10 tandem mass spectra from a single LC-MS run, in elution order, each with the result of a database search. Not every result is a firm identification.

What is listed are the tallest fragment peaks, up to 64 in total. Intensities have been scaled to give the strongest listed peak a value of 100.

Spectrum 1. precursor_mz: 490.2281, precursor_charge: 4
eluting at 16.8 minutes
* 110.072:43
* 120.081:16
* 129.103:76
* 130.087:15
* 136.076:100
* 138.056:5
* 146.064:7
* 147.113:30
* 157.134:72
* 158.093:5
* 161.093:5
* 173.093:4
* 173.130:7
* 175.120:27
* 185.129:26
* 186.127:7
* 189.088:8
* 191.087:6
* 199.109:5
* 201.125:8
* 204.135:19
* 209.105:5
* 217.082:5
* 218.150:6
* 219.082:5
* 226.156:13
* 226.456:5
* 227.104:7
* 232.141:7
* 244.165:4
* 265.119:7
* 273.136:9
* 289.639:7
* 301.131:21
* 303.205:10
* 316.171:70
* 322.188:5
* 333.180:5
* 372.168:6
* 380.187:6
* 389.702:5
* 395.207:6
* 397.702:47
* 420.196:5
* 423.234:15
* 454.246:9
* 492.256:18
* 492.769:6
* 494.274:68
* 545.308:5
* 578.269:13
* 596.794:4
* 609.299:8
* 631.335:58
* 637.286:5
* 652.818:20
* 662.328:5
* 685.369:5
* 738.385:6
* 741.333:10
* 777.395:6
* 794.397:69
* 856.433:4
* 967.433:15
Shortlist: {"KSEYEEPKPEYGS(-h2o)GYGR": "likely, 70%", "something unlisted": "long shot, 30%"}
Peak identities:
* 110.072:43 (?)
* 120.081:16 (?)
* 129.103:76 (?)
* 130.087:15 (?)
* 136.076:100 (Y immonium)
* 138.056:5 (?)
* 146.064:7 (?)
* 147.113:30 (?)
* 157.134:72 (?)
* 158.093:5 (y1-NH3)
* 161.093:5 (?)
* 173.093:4 (b3++)
* 173.130:7 (?)
* 175.120:27 (y1)
* 185.129:26 (?)
* 186.127:7 (?)
* 189.088:8 (?)
* 191.087:6 (?)
* 199.109:5 (b2-NH3)
* 201.125:8 (?)
* 204.135:19 (?)
* 209.105:5 (?)
* 217.082:5 (?)
* 218.150:6 (?)
* 219.082:5 (?)
* 226.156:13 (?)
* 226.456:5 (?)
* 227.104:7 (?)
* 232.141:7 (y2)
* 244.165:4 (?)
* 265.119:7 (?)
* 273.136:9 (?)
* 289.639:7 (y6++)
* 301.131:21 (?)
* 303.205:10 (?)
* 316.171:70 (?)
* 322.188:5 (?)
* 333.180:5 (?)
* 372.168:6 (?)
* 380.187:6 (?)
* 389.702:5 (?)
* 395.207:6 (y3)
* 397.702:47 (?)
* 420.196:5 (?)
* 423.234:15 (?)
* 454.246:9 (?)
* 492.256:18 (?)
* 492.769:6 (?)
* 494.274:68 (?)
* 545.308:5 (?)
* 578.269:13 (y6)
* 596.794:4 (y11++)
* 609.299:8 (?)
* 631.335:58 (?)
* 637.286:5 (b5)
* 652.818:20 (?)
* 662.328:5 (?)
* 685.369:5 (?)
* 738.385:6 (?)
* 741.333:10 (y7)
* 777.395:6 (?)
* 794.397:69 (?)
* 856.433:4 (?)
* 967.433:15 (y9)

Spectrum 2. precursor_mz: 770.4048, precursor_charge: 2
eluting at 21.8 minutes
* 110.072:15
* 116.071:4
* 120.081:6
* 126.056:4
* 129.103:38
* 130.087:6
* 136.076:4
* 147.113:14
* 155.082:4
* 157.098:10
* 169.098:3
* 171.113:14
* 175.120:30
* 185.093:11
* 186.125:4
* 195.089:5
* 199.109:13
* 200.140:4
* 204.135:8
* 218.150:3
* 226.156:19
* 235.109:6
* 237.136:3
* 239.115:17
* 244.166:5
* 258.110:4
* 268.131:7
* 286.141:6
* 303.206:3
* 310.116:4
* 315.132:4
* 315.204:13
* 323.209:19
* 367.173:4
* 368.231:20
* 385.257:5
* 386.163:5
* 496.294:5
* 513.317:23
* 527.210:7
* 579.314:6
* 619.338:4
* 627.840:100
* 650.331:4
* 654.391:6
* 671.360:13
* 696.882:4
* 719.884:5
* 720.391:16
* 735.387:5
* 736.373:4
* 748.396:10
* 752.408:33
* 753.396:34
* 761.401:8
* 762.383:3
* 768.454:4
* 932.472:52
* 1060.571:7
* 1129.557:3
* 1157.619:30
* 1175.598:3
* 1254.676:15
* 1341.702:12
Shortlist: {"TPSPPKPDTTITER": "likely, 65%", "TSPPPKPDTTITER": "long shot, 10%", "something unlisted": "long shot, 25%"}
The order of two neighbouring residues is in doubt.
Peak identities for the first candidate:
* 110.072:15 (?)
* 116.071:4 (?)
* 120.081:6 (?)
* 126.056:4 (?)
* 129.103:38 (?)
* 130.087:6 (?)
* 136.076:4 (?)
* 147.113:14 (?)
* 155.082:4 (?)
* 157.098:10 (int PS-CO)
* 169.098:3 (?)
* 171.113:14 (a2)
* 175.120:30 (y1)
* 185.093:11 (int PS)
* 186.125:4 (?)
* 195.089:5 (?)
* 199.109:13 (b2)
* 200.140:4 (?)
* 204.135:8 (?)
* 218.150:3 (?)
* 226.156:19 (int PK)
* 235.109:6 (?)
* 237.136:3 (?)
* 239.115:17 (?)
* 244.166:5 (?)
* 258.110:4 (?)
* 268.131:7 (b3-H2O)
* 286.141:6 (b3)
* 303.206:3 (?)
* 310.116:4 (?)
* 315.132:4 (?)
* 315.204:13 (?)
* 323.209:19 (int PPK)
* 367.173:4 (?)
* 368.231:20 (?)
* 385.257:5 (?)
* 386.163:5 (?)
* 496.294:5 (?)
* 513.317:23 (?)
* 527.210:7 (?)
* 579.314:6 (y10++)
* 619.338:4 (y5)
* 627.840:100 (y11++)
* 650.331:4 (?)
* 654.391:6 (?)
* 671.360:13 (y12++)
* 696.882:4 (?)
* 719.884:5 (y13++)
* 720.391:16 (y6)
* 735.387:5 (?)
* 736.373:4 (?)
* 748.396:10 (?)
* 752.408:33 (?)
* 753.396:34 (?)
* 761.401:8 (precursor-H2O++)
* 762.383:3 (?)
* 768.454:4 (?)
* 932.472:52 (y8)
* 1060.571:7 (y9)
* 1129.557:3 (?)
* 1157.619:30 (y10)
* 1175.598:3 (?)
* 1254.676:15 (y11)
* 1341.702:12 (y12)

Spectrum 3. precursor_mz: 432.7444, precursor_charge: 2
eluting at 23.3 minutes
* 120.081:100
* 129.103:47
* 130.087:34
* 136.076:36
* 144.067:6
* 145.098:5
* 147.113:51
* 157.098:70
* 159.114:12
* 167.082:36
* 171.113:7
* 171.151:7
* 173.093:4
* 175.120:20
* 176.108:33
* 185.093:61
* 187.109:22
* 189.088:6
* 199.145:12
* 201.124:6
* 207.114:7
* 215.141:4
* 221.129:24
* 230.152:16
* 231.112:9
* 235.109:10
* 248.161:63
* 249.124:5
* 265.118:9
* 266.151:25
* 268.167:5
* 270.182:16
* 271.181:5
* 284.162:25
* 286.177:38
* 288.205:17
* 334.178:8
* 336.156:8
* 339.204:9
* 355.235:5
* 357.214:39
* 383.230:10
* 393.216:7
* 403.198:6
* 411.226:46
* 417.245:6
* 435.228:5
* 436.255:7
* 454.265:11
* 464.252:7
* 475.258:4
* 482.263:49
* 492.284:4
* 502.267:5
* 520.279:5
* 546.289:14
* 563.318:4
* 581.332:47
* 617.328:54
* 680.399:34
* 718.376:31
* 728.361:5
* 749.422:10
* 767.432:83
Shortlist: {"PSVVAYTK": "near certain, 99%"}
Peak identities:
* 120.081:100 (?)
* 129.103:47 (y1-H2O)
* 130.087:34 (y1-NH3)
* 136.076:36 (Y immonium)
* 144.067:6 (?)
* 145.098:5 (?)
* 147.113:51 (y1)
* 157.098:70 (a2)
* 159.114:12 (int SV-CO)
* 167.082:36 (b2-H2O)
* 171.113:7 (int VA)
* 171.151:7 (int VV-CO)
* 173.093:4 (?)
* 175.120:20 (?)
* 176.108:33 (?)
* 185.093:61 (b2)
* 187.109:22 (int SV)
* 189.088:6 (?)
* 199.145:12 (int VV)
* 201.124:6 (?)
* 207.114:7 (int AY-CO)
* 215.141:4 (?)
* 221.129:24 (?)
* 230.152:16 (y2-H2O)
* 231.112:9 (?)
* 235.109:10 (int AY)
* 248.161:63 (y2)
* 249.124:5 (?)
* 265.118:9 (int YT)
* 266.151:25 (b3-H2O)
* 268.167:5 (int SVV-H2O)
* 270.182:16 (int VVA)
* 271.181:5 (?)
* 284.162:25 (b3)
* 286.177:38 (int SVV)
* 288.205:17 (?)
* 334.178:8 (int VAY)
* 336.156:8 (int AYT)
* 339.204:9 (?)
* 355.235:5 (a4)
* 357.214:39 (int SVVA)
* 383.230:10 (b4)
* 393.216:7 (y3-H2O)
* 403.198:6 (?)
* 411.226:46 (y3)
* 417.245:6 (?)
* 435.228:5 (int VAYT)
* 436.255:7 (b5-H2O)
* 454.265:11 (b5)
* 464.252:7 (y4-H2O)
* 475.258:4 (?)
* 482.263:49 (y4)
* 492.284:4 (?)
* 502.267:5 (?)
* 520.279:5 (?)
* 546.289:14 (?)
* 563.318:4 (y5-H2O)
* 581.332:47 (y5)
* 617.328:54 (b6)
* 680.399:34 (y6)
* 718.376:31 (b7)
* 728.361:5 (?)
* 749.422:10 (y7-H2O)
* 767.432:83 (y7)

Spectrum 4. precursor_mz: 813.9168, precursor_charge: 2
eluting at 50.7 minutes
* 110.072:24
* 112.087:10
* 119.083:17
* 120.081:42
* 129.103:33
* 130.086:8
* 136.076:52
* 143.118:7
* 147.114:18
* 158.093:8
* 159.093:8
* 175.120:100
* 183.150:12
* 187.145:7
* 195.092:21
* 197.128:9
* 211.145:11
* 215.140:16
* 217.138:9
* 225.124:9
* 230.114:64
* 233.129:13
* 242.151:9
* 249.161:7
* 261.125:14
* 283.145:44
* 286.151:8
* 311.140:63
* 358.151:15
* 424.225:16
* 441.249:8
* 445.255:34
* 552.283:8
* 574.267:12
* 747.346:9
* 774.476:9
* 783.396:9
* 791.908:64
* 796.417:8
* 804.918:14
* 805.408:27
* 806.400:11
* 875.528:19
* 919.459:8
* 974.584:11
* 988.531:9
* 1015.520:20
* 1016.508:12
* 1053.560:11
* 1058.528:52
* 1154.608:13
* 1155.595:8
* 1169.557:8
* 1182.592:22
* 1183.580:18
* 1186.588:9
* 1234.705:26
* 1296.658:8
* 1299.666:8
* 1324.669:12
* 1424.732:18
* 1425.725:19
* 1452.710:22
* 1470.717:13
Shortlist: {"FYLQPLTPAEAAQR with a sodium ion in place of a proton (+21.982 Da) (unlocalised)": "toss-up, 40%", "something unlisted": "toss-up, 60%"}
Peak identities:
* 110.072:24 (?)
* 112.087:10 (R-NH3 immonium)
* 119.083:17 (?)
* 120.081:42 (F immonium)
* 129.103:33 (?)
* 130.086:8 (?)
* 136.076:52 (Y immonium)
* 143.118:7 (?)
* 147.114:18 (?)
* 158.093:8 (y1-NH3)
* 159.093:8 (?)
* 175.120:100 (y1)
* 183.150:12 (int PL-CO)
* 187.145:7 (int LT-CO)
* 195.092:21 (?)
* 197.128:9 (int LT-H2O)
* 211.145:11 (int PL)
* 215.140:16 (int LT)
* 217.138:9 (?)
* 225.124:9 (?)
* 230.114:64 (?)
* 233.129:13 (?)
* 242.151:9 (int LQ)
* 249.161:7 (?)
* 261.125:14 (?)
* 283.145:44 (a2)
* 286.151:8 (y2-NH3)
* 311.140:63 (b2)
* 358.151:15 (?)
* 424.225:16 (b3)
* 441.249:8 (?)
* 445.255:34 (y4)
* 552.283:8 (b4)
* 574.267:12 (?)
* 747.346:9 (y7-NH3)
* 774.476:9 (?)
* 783.396:9 (?)
* 791.908:64 (?)
* 796.417:8 (?)
* 804.918:14 (precursor-H2O++)
* 805.408:27 (precursor-NH3++)
* 806.400:11 (?)
* 875.528:19 (?)
* 919.459:8 (?)
* 974.584:11 (?)
* 988.531:9 (?)
* 1015.520:20 (?)
* 1016.508:12 (?)
* 1053.560:11 (?)
* 1058.528:52 (y10-NH3)
* 1154.608:13 (?)
* 1155.595:8 (?)
* 1169.557:8 (?)
* 1182.592:22 (b10)
* 1183.580:18 (?)
* 1186.588:9 (y11-NH3)
* 1234.705:26 (?)
* 1296.658:8 (a12)
* 1299.666:8 (y12-NH3)
* 1324.669:12 (b12)
* 1424.732:18 (a13)
* 1425.725:19 (a13 13C)
* 1452.710:22 (b13)
* 1470.717:13 (?)

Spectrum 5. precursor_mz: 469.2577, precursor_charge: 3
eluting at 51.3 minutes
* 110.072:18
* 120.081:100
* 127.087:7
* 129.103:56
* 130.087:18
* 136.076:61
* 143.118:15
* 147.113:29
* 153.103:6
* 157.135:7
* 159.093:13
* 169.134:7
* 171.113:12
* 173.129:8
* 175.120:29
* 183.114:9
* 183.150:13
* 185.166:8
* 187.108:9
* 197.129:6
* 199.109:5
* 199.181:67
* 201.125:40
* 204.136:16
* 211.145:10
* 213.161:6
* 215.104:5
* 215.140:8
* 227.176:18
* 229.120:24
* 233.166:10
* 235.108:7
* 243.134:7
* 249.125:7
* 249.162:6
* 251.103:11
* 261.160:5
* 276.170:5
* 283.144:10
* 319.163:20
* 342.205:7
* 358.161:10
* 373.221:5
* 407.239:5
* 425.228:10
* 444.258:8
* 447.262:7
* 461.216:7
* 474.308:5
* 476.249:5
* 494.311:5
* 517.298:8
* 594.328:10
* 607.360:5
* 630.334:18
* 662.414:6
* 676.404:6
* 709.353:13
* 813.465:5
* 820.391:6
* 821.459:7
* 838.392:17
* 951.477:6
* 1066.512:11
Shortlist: {"LILDIEDFKN(deam)GK": "near certain, 99%"}
Peak identities:
* 110.072:18 (?)
* 120.081:100 (F immonium)
* 127.087:7 (?)
* 129.103:56 (y1-H2O)
* 130.087:18 (y1-NH3)
* 136.076:61 (?)
* 143.118:15 (?)
* 147.113:29 (y1)
* 153.103:6 (?)
* 157.135:7 (?)
* 159.093:13 (?)
* 169.134:7 (?)
* 171.113:12 (?)
* 173.129:8 (?)
* 175.120:29 (?)
* 183.114:9 (?)
* 183.150:13 (?)
* 185.166:8 (?)
* 187.108:9 (y2-NH3)
* 197.129:6 (?)
* 199.109:5 (?)
* 199.181:67 (a2)
* 201.125:40 (int LD-CO)
* 204.136:16 (y2)
* 211.145:10 (?)
* 213.161:6 (?)
* 215.104:5 (?)
* 215.140:8 (int IE-CO)
* 227.176:18 (b2)
* 229.120:24 (int LD)
* 233.166:10 (?)
* 235.108:7 (?)
* 243.134:7 (int IE)
* 249.125:7 (?)
* 249.162:6 (?)
* 251.103:11 (?)
* 261.160:5 (?)
* 276.170:5 (int FK)
* 283.144:10 (?)
* 319.163:20 (y3)
* 342.205:7 (int ILD)
* 358.161:10 (int DIE)
* 373.221:5 (?)
* 407.239:5 (?)
* 425.228:10 (?)
* 444.258:8 (?)
* 447.262:7 (y4)
* 461.216:7 (?)
* 474.308:5 (?)
* 476.249:5 (y8++)
* 494.311:5 (?)
* 517.298:8 (?)
* 594.328:10 (y5)
* 607.360:5 (?)
* 630.334:18 (b11++)
* 662.414:6 (?)
* 676.404:6 (?)
* 709.353:13 (y6)
* 813.465:5 (?)
* 820.391:6 (y7-H2O)
* 821.459:7 (?)
* 838.392:17 (y7)
* 951.477:6 (y8)
* 1066.512:11 (y9)

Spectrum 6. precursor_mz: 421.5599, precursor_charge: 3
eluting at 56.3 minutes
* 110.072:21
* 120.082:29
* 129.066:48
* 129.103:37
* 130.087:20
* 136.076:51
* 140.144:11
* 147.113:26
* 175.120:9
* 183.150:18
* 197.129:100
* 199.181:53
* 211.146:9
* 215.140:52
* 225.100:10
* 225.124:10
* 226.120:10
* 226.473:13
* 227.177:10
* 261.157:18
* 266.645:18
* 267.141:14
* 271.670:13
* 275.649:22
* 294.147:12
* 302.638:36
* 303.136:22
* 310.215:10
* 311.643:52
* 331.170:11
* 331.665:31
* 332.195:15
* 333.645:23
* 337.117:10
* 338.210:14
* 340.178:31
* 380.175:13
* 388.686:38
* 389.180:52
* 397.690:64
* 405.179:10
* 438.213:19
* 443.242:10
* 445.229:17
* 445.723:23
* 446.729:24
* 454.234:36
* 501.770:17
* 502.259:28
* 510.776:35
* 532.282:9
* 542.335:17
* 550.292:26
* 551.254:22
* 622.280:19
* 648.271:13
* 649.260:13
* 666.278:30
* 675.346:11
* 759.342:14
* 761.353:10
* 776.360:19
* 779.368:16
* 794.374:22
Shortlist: {"EIIIDVPLANK, carrying a calcium ion in place of two protons (+37.947 Da) at an undetermined site": "very likely, 90%"}
Peak identities:
* 110.072:21 (?)
* 120.082:29 (?)
* 129.066:48 (?)
* 129.103:37 (y1-H2O)
* 130.087:20 (y1-NH3)
* 136.076:51 (?)
* 140.144:11 (?)
* 147.113:26 (y1)
* 175.120:9 (?)
* 183.150:18 (?)
* 197.129:100 (?)
* 199.181:53 (?)
* 211.146:9 (?)
* 215.140:52 (a2)
* 225.100:10 (?)
* 225.124:10 (b2-H2O)
* 226.120:10 (?)
* 226.473:13 (?)
* 227.177:10 (?)
* 261.157:18 (y2)
* 266.645:18 (?)
* 267.141:14 (?)
* 271.670:13 (y5++)
* 275.649:22 (?)
* 294.147:12 (?)
* 302.638:36 (?)
* 303.136:22 (?)
* 310.215:10 (int VPL)
* 311.643:52 (?)
* 331.170:11 (?)
* 331.665:31 (?)
* 332.195:15 (y3)
* 333.645:23 (?)
* 337.117:10 (?)
* 338.210:14 (b3-H2O)
* 340.178:31 (?)
* 380.175:13 (?)
* 388.686:38 (y7-H2O++)
* 389.180:52 (y7-NH3++)
* 397.690:64 (y7++)
* 405.179:10 (?)
* 438.213:19 (?)
* 443.242:10 (?)
* 445.229:17 (y8-H2O++)
* 445.723:23 (y8-NH3++)
* 446.729:24 (?)
* 454.234:36 (y8++)
* 501.770:17 (y9-H2O++)
* 502.259:28 (y9-NH3++)
* 510.776:35 (y9++)
* 532.282:9 (?)
* 542.335:17 (y5)
* 550.292:26 (?)
* 551.254:22 (?)
* 622.280:19 (b5)
* 648.271:13 (?)
* 649.260:13 (?)
* 666.278:30 (?)
* 675.346:11 (?)
* 759.342:14 (?)
* 761.353:10 (?)
* 776.360:19 (y7-H2O)
* 779.368:16 (?)
* 794.374:22 (y7)

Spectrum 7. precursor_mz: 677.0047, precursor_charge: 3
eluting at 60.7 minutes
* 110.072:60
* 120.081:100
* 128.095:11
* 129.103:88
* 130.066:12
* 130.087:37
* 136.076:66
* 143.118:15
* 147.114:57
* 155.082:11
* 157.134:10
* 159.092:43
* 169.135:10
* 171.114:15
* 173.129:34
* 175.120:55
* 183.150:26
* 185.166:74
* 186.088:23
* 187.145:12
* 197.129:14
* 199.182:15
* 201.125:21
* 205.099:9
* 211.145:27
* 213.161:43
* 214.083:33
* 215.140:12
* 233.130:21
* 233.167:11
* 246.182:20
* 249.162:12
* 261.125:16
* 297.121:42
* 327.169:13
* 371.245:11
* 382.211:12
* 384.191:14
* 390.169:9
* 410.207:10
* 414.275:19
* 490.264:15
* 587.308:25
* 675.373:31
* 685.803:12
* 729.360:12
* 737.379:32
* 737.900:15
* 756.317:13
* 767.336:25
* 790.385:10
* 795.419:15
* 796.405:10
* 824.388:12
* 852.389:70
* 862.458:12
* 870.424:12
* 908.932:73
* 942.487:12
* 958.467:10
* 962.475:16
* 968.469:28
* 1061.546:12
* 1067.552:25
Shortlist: {"IVIGLYGDDVPQTAENFR, carrying a sodium ion in place of a proton (+21.982 Da) at an undetermined site": "toss-up, 40%", "something unlisted": "toss-up, 60%"}
Peak identities:
* 110.072:60 (?)
* 120.081:100 (F immonium)
* 128.095:11 (?)
* 129.103:88 (?)
* 130.066:12 (?)
* 130.087:37 (?)
* 136.076:66 (Y immonium)
* 143.118:15 (?)
* 147.114:57 (?)
* 155.082:11 (?)
* 157.134:10 (?)
* 159.092:43 (?)
* 169.135:10 (?)
* 171.114:15 (?)
* 173.129:34 (?)
* 175.120:55 (y1)
* 183.150:26 (?)
* 185.166:74 (a2)
* 186.088:23 (?)
* 187.145:12 (?)
* 197.129:14 (?)
* 199.182:15 (?)
* 201.125:21 (?)
* 205.099:9 (?)
* 211.145:27 (?)
* 213.161:43 (b2)
* 214.083:33 (?)
* 215.140:12 (?)
* 233.130:21 (?)
* 233.167:11 (?)
* 246.182:20 (?)
* 249.162:12 (?)
* 261.125:16 (?)
* 297.121:42 (?)
* 327.169:13 (int PQT)
* 371.245:11 (?)
* 382.211:12 (?)
* 384.191:14 (?)
* 390.169:9 (?)
* 410.207:10 (?)
* 414.275:19 (?)
* 490.264:15 (?)
* 587.308:25 (?)
* 675.373:31 (?)
* 685.803:12 (y12++)
* 729.360:12 (?)
* 737.379:32 (?)
* 737.900:15 (?)
* 756.317:13 (?)
* 767.336:25 (y13++)
* 790.385:10 (?)
* 795.419:15 (?)
* 796.405:10 (?)
* 824.388:12 (?)
* 852.389:70 (y15++)
* 862.458:12 (?)
* 870.424:12 (?)
* 908.932:73 (y16++)
* 942.487:12 (?)
* 958.467:10 (y17++)
* 962.475:16 (y8)
* 968.469:28 (b9)
* 1061.546:12 (y9)
* 1067.552:25 (b10)

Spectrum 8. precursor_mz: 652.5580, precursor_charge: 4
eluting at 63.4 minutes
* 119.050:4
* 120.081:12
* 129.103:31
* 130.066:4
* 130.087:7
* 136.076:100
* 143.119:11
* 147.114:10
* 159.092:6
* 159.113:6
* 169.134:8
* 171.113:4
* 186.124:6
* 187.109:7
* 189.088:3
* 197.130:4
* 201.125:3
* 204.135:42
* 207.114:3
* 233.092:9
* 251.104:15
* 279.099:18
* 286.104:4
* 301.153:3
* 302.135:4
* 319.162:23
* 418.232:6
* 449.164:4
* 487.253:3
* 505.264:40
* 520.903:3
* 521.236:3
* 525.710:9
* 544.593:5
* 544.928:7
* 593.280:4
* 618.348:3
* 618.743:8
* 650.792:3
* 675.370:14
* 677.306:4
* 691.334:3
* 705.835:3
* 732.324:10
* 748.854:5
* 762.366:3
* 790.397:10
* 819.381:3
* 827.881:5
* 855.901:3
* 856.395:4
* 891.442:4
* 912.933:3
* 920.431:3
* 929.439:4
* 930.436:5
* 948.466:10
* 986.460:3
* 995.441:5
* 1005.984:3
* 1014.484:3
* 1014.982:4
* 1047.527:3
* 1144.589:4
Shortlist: {"YDSTLGIFDADVKPVGTDGISVDGK, carrying a calcium ion in place of two protons (+37.947 Da) at an undetermined site": "very likely, 90%"}
Peak identities:
* 119.050:4 (?)
* 120.081:12 (F immonium)
* 129.103:31 (y1-H2O)
* 130.066:4 (?)
* 130.087:7 (y1-NH3)
* 136.076:100 (Y immonium)
* 143.119:11 (int LG-CO)
* 147.114:10 (y1)
* 159.092:6 (?)
* 159.113:6 (?)
* 169.134:8 (int PV-CO)
* 171.113:4 (int LG)
* 186.124:6 (y2-H2O)
* 187.109:7 (y2-NH3)
* 189.088:3 (int ST)
* 197.130:4 (int PV)
* 201.125:3 (int IS)
* 204.135:42 (y2)
* 207.114:3 (?)
* 233.092:9 (?)
* 251.104:15 (a2)
* 279.099:18 (b2)
* 286.104:4 (?)
* 301.153:3 (y3-H2O)
* 302.135:4 (y3-NH3)
* 319.162:23 (y3)
* 418.232:6 (y4)
* 449.164:4 (b4-H2O)
* 487.253:3 (y5-H2O)
* 505.264:40 (y5)
* 520.903:3 (?)
* 521.236:3 (?)
* 525.710:9 (?)
* 544.593:5 (?)
* 544.928:7 (?)
* 593.280:4 (?)
* 618.348:3 (y6)
* 618.743:8 (?)
* 650.792:3 (?)
* 675.370:14 (y7)
* 677.306:4 (?)
* 691.334:3 (?)
* 705.835:3 (?)
* 732.324:10 (b13++)
* 748.854:5 (?)
* 762.366:3 (?)
* 790.397:10 (y8)
* 819.381:3 (?)
* 827.881:5 (?)
* 855.901:3 (y17++)
* 856.395:4 (y17++ 13C)
* 891.442:4 (y9)
* 912.933:3 (?)
* 920.431:3 (y18-H2O++)
* 929.439:4 (y18++)
* 930.436:5 (?)
* 948.466:10 (y10)
* 986.460:3 (?)
* 995.441:5 (b19++)
* 1005.984:3 (?)
* 1014.484:3 (y20++)
* 1014.982:4 (y20++ 13C)
* 1047.527:3 (y11)
* 1144.589:4 (y12)

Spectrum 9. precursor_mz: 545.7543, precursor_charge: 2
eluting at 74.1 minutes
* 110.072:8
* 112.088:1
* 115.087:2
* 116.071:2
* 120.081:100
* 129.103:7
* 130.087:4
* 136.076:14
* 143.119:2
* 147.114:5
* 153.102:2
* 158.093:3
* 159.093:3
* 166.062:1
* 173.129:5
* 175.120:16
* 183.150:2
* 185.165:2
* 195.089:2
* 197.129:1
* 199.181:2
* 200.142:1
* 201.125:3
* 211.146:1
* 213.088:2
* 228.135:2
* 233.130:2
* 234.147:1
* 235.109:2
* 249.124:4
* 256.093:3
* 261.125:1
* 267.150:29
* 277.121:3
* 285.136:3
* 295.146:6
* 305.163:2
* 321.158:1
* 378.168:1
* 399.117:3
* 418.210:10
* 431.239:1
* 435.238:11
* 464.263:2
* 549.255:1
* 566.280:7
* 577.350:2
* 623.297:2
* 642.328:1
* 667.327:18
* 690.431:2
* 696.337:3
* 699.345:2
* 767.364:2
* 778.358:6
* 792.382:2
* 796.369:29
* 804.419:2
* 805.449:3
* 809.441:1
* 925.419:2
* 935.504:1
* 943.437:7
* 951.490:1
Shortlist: {"FFETMPYR": "near certain, 99%"}
Peak identities:
* 110.072:8 (?)
* 112.088:1 (R-NH3 immonium)
* 115.087:2 (?)
* 116.071:2 (?)
* 120.081:100 (F immonium)
* 129.103:7 (?)
* 130.087:4 (?)
* 136.076:14 (Y immonium)
* 143.119:2 (?)
* 147.114:5 (?)
* 153.102:2 (?)
* 158.093:3 (y1-NH3)
* 159.093:3 (?)
* 166.062:1 (?)
* 173.129:5 (?)
* 175.120:16 (y1)
* 183.150:2 (?)
* 185.165:2 (?)
* 195.089:2 (?)
* 197.129:1 (?)
* 199.181:2 (?)
* 200.142:1 (?)
* 201.125:3 (?)
* 211.146:1 (?)
* 213.088:2 (?)
* 228.135:2 (?)
* 233.130:2 (int PY-CO)
* 234.147:1 (?)
* 235.109:2 (?)
* 249.124:4 (int FE-CO)
* 256.093:3 (?)
* 261.125:1 (int PY)
* 267.150:29 (a2)
* 277.121:3 (int FE)
* 285.136:3 (?)
* 295.146:6 (b2)
* 305.163:2 (?)
* 321.158:1 (y2-NH3)
* 378.168:1 (int FET)
* 399.117:3 (?)
* 418.210:10 (y3-NH3)
* 431.239:1 (?)
* 435.238:11 (y3)
* 464.263:2 (?)
* 549.255:1 (y4-NH3)
* 566.280:7 (y4)
* 577.350:2 (?)
* 623.297:2 (?)
* 642.328:1 (?)
* 667.327:18 (y5)
* 690.431:2 (?)
* 696.337:3 (?)
* 699.345:2 (?)
* 767.364:2 (?)
* 778.358:6 (y6-H2O)
* 792.382:2 (?)
* 796.369:29 (y6)
* 804.419:2 (?)
* 805.449:3 (?)
* 809.441:1 (?)
* 925.419:2 (?)
* 935.504:1 (?)
* 943.437:7 (y7)
* 951.490:1 (?)

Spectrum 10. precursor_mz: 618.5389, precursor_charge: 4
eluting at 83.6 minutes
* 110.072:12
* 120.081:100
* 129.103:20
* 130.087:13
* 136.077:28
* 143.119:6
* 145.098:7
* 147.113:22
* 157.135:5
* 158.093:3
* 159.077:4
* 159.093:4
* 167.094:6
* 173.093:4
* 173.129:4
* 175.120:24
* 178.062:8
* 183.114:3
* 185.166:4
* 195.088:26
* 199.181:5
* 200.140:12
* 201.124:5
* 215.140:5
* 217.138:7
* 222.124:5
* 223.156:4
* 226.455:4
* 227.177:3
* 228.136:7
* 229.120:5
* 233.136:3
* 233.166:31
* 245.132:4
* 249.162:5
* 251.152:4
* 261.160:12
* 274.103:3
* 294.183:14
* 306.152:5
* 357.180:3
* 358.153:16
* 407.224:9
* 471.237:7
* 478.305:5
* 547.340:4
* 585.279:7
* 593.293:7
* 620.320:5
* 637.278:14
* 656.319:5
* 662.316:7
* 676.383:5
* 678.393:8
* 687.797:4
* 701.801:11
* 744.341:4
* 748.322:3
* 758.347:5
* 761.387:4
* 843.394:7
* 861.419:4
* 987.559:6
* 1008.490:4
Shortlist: {"MLVYQDLISGDELLSDSFPYK + a potassium ion in place of a proton (+37.956 Da) (site open)": "toss-up, 40%", "something unlisted": "toss-up, 60%"}
Peak identities:
* 110.072:12 (?)
* 120.081:100 (F immonium)
* 129.103:20 (y1-H2O)
* 130.087:13 (y1-NH3)
* 136.077:28 (Y immonium)
* 143.119:6 (?)
* 145.098:7 (?)
* 147.113:22 (y1)
* 157.135:5 (?)
* 158.093:3 (?)
* 159.077:4 (?)
* 159.093:4 (?)
* 167.094:6 (?)
* 173.093:4 (?)
* 173.129:4 (?)
* 175.120:24 (?)
* 178.062:8 (?)
* 183.114:3 (?)
* 185.166:4 (?)
* 195.088:26 (?)
* 199.181:5 (?)
* 200.140:12 (?)
* 201.124:5 (?)
* 215.140:5 (?)
* 217.138:7 (a2)
* 222.124:5 (?)
* 223.156:4 (?)
* 226.455:4 (?)
* 227.177:3 (?)
* 228.136:7 (?)
* 229.120:5 (?)
* 233.136:3 (?)
* 233.166:31 (?)
* 245.132:4 (b2)
* 249.162:5 (?)
* 251.152:4 (?)
* 261.160:12 (?)
* 274.103:3 (?)
* 294.183:14 (?)
* 306.152:5 (?)
* 357.180:3 (int QDL)
* 358.153:16 (?)
* 407.224:9 (y3)
* 471.237:7 (?)
* 478.305:5 (?)
* 547.340:4 (?)
* 585.279:7 (?)
* 593.293:7 (?)
* 620.320:5 (?)
* 637.278:14 (?)
* 656.319:5 (?)
* 662.316:7 (?)
* 676.383:5 (?)
* 678.393:8 (?)
* 687.797:4 (?)
* 701.801:11 (?)
* 744.341:4 (?)
* 748.322:3 (y13++)
* 758.347:5 (?)
* 761.387:4 (?)
* 843.394:7 (y7)
* 861.419:4 (y15++)
* 987.559:6 (?)
* 1008.490:4 (?)

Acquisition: Cleaved with trypsin. Peptide fragmentation: HCD.